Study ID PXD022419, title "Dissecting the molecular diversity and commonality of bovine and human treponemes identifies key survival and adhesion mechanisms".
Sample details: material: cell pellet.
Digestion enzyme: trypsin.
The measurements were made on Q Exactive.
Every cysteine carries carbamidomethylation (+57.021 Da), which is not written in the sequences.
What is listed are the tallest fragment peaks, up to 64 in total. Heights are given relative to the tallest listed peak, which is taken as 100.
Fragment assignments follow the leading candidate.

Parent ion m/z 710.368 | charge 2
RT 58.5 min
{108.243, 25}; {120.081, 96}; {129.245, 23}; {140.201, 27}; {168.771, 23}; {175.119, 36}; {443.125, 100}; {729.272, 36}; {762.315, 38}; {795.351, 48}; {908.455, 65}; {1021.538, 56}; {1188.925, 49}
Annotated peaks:
175.119 → y1
795.351 → y7
908.455 → y8
1021.538 → y9
120.081 → F immonium
Proposed sequence: NGNLLISEFAADR
Est. probability: 90%
PTMs: none; Elemental formula: C61H98N18O21; Intensity explained: 48%; Bond coverage: 4 of 12; Neutral mass: 1418.721 Da; Stretches of unproven order: N1-L4, S7-D12